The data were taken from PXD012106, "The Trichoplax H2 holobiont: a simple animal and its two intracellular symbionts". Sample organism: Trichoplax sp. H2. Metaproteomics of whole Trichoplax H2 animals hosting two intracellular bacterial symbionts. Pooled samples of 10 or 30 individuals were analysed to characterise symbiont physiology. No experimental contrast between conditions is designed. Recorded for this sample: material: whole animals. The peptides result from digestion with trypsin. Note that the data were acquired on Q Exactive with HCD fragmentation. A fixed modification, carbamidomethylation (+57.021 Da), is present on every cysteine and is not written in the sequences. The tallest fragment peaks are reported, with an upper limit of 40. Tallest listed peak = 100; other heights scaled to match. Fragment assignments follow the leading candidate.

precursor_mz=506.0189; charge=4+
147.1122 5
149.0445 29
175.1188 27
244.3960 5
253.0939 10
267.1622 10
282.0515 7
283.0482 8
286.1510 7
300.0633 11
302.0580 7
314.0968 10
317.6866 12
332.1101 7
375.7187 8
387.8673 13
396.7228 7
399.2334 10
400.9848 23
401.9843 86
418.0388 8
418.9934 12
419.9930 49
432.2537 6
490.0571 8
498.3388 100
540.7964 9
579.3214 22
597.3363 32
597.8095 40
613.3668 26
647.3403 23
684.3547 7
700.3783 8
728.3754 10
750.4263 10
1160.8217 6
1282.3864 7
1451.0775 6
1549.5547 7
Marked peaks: y1 175.1188 | internal-HD 253.0939 | b2 286.1510 | internal-DSE-H2O 314.0968 | internal-DSE 332.1101 | y6++ 375.7187 | b3 399.2334 | y7++ 432.2537 | y4 498.3388 | b5-H2O 579.3214 | b5 597.3363 | y10++ 597.8095 | y5 613.3668 | y11++ 647.3403 | a6 700.3783 | b6 728.3754 | y6 750.4263
Possible identities: {"ERLPTMVDSELHDPLLR": 0.99}
Formula: C87H145N25O28S | Monoisotopic mass: 2020.0412 Da | Precursor error: +2.6 ppm | Neutral mass: 2020.046 Da